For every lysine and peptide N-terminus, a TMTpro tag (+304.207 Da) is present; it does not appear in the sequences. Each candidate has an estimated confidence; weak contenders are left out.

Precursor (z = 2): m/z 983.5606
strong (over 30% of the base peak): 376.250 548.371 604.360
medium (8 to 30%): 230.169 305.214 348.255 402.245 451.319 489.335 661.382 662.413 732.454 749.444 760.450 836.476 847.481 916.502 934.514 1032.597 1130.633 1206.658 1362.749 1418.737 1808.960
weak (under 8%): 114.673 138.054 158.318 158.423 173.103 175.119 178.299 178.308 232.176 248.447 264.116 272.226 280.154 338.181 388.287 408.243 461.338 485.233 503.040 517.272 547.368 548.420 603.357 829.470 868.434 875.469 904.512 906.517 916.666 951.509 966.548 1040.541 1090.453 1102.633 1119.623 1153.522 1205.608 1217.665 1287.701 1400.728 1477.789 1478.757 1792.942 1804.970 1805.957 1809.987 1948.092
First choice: ALN[+0.9840]GVSSPVSSNPK
Assignment confidence: confident, 99%
Modifications: deamidation on N3; Molecular formula: C73[13C]14H146N18[15N]4O28; Precursor error: +2.0 ppm; Matched intensity: 75%; Backbone bonds with an ion: 12 of 13; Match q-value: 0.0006; Stretches of unproven order: P8-V9
Ion assignments:
ion	m/z
y1	451.319
y2	548.371
y3	662.413
y4	749.444
y5	836.476
y7	1032.597
y8	1119.623
y9	1206.658
y11	1362.749
y12	1477.789
b1	376.250
b2	489.335
b3	604.360
b4	661.382
b5	760.450
b6	847.481
b7	934.514
b9	1130.633
b10	1217.665
b12	1418.737
b6-H2O	829.470
b7-H2O	916.502
b12-H2O	1400.728
a1	348.255
a2	461.338
a5	732.454
a7	906.517
a9	1102.633
internal PVSSN	485.233
tag ion	305.214

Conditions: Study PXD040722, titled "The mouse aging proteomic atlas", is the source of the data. Species sampled: Mus musculus. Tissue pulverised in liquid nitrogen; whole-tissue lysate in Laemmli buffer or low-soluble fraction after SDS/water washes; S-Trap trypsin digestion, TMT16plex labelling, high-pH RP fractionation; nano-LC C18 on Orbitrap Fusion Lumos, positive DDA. Experimental condition: strain: C57BL/6J; genotype: wild type; mixed in run: ages 6, 15, 24 and 30 months. Enzyme: trypsin. The instrument in this experiment was Orbitrap Fusion Lumos.